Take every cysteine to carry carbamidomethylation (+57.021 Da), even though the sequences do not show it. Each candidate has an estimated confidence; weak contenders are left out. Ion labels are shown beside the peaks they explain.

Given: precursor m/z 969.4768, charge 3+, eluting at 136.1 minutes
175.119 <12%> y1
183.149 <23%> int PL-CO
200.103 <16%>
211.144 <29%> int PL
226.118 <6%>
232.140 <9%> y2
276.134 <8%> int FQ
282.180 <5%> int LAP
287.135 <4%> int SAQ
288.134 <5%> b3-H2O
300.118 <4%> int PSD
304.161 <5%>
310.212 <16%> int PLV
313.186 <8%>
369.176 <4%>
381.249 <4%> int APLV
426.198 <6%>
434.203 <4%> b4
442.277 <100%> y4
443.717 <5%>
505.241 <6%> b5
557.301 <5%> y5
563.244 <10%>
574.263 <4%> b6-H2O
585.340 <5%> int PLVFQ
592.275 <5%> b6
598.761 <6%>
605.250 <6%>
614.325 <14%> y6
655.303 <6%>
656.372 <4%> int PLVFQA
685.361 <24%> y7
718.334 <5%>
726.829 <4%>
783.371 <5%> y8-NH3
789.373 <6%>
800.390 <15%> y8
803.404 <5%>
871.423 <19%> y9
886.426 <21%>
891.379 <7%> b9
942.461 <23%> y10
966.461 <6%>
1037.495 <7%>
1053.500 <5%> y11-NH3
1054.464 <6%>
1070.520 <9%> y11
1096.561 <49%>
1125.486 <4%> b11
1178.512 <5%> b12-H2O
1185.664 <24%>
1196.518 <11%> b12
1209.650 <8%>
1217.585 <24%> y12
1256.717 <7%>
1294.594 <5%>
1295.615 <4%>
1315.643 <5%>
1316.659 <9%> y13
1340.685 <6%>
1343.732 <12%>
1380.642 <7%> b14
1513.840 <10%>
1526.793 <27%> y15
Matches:
  FSAQASPSDYAALAPLVFQAADAGDPLGR [probable, 90%]
Mods: none; Formula: C130H196N34O42; Intensity explained: 63%; Bonds covered: 19 of 28; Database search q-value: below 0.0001; Protein: BadF/BadG/BcrA/BcrD ATPase family protein (SPO1841, Q5LSC7); Position in protein: 194-222; Measured neutral mass: 2905.409 Da
Probably co-isolated: AQLLGLSAPEMTVLVAGLR/2 at m/z 970.06, with b2 200.10, b3 313.19, y11 1185.66, y13 1343.73, y15 1513.84

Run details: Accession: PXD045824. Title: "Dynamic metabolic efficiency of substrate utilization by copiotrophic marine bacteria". Species in the dataset: Alteromonas macleodii and Ruegeria pomeroyi DSS-3. The sample: strain: DSS-3; material: cells; medium: glucose + acetate. Digestion of the proteins employed trypsin. Mass spectrometer: Orbitrap Fusion.